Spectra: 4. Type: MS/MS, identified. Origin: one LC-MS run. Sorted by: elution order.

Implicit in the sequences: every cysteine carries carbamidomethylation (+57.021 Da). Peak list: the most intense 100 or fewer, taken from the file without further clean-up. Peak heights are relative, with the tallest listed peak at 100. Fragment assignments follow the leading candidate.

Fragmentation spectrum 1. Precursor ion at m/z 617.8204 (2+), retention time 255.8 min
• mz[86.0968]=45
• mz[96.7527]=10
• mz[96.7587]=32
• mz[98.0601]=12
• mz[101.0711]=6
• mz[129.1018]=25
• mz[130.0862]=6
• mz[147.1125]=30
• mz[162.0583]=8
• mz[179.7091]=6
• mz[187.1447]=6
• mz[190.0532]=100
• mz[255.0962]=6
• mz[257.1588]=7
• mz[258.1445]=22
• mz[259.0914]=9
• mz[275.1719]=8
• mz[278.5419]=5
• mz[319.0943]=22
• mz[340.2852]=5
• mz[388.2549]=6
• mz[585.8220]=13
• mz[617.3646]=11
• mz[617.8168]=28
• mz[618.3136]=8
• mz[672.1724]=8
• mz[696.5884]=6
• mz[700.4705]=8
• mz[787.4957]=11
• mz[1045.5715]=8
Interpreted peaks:
b1	190.0532
immonium L/I	86.0968
y1	147.1125
parent^2	617.8168
y1-H2O	129.1018
b2	319.0943
y2-NH3	258.1445
parent-CH4SO^2	585.8220
y7	787.4957
EE internal	259.0914
y2	275.1719
y6	700.4705
y9	1045.5715
a1	162.0583
parent^2 isotope	618.3136
y2-H2O	257.1588
y3	388.2549
immonium Q	101.0711
y1-NH3	130.0862
b2-CH4SO	255.0962
Match: (ac)-M(ox)EESAKLIQK - 99%
Modifications: acetylation on the N-terminus and oxidation on M1
Theoretical neutral mass: 1233.6275 Da
Error: -1.0 ppm
Share of listed intensity explained: 79%
From protein: 14-3-3 domain-containing protein (TRIADDRAFT_63361, B3S468)

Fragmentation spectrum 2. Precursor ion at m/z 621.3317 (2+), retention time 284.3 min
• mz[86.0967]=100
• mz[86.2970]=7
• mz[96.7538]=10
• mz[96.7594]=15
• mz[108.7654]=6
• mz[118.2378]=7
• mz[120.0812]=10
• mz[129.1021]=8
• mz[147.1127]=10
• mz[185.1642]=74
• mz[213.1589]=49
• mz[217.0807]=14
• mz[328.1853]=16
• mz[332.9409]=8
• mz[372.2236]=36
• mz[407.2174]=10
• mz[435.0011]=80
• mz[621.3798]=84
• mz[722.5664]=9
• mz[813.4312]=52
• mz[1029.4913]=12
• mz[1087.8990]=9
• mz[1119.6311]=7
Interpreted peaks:
immonium L/I	86.0967
a2	185.1642
y8	813.4312
b2	213.1589
y4	372.2236
b3	328.1853
DT internal	217.0807
y10	1029.4913
y8^2	407.2174
y1	147.1127
y1-H2O	129.1021
Match: IVDTPMVNPGAK - 90%
Modifications: none
Theoretical neutral mass: 1240.6486 Da
Error: +0.2 ppm
Share of listed intensity explained: 60%
From protein: 15-oxoprostaglandin 13-reductase (TRIADDRAFT_19171, B3RL05)

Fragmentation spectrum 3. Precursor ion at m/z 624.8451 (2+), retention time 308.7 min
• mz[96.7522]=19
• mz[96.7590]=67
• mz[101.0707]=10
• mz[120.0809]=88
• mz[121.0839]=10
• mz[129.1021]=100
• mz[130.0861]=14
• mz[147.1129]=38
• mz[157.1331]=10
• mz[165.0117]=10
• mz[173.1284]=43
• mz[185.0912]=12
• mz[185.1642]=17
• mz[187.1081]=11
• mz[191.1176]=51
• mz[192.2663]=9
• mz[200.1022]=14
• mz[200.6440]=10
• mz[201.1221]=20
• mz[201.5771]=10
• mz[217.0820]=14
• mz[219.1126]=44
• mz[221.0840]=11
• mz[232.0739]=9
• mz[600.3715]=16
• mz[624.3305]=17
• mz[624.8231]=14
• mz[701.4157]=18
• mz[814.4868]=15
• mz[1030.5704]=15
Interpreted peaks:
y1-H2O	129.1021
immonium F	120.0809
a2	191.1176
b2	219.1126
y1	147.1129
y7	701.4157
y6	600.3715
y10	1030.5704
SE internal	217.0820
y1-NH3	130.0861
VS internal	187.1081
immonium F isotope	121.0839
Match: FASEITPVAVSK - 90%
Modifications: none
Theoretical neutral mass: 1247.6762 Da
Error: -0.4 ppm
Share of listed intensity explained: 57%
From protein: acetyl-CoA C-acetyltransferase (TRIADDRAFT_60963, B3S9M7)

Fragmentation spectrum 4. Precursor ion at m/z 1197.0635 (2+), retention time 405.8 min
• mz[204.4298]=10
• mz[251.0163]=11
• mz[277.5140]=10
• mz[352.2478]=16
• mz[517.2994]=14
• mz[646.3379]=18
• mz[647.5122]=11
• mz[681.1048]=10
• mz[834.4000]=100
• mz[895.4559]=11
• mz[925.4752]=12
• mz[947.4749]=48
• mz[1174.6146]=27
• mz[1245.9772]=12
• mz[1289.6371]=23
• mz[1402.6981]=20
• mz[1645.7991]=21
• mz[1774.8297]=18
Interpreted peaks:
y7	834.4000
y8	947.4749
y10	1174.6146
y11	1289.6371
y14	1645.7991
y12	1402.6981
y5	646.3379
y15	1774.8297
y4	517.2994
Match: SMEGTLEDQLDNLLGMEQEIK - 90%
Modifications: none
Theoretical neutral mass: 2392.1138 Da
Error: -0.6 ppm
Share of listed intensity explained: 74%
From protein: Alpha-actinin (TRIADDRAFT_37811, B3S0V2)

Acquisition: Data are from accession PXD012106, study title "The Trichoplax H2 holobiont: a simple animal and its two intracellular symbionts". The biological material was derived from Trichoplax sp. H2. Conditions of this sample: material: whole animals. The proteins underwent trypsin digestion. MS instrument: Q Exactive | fragmentation: HCD.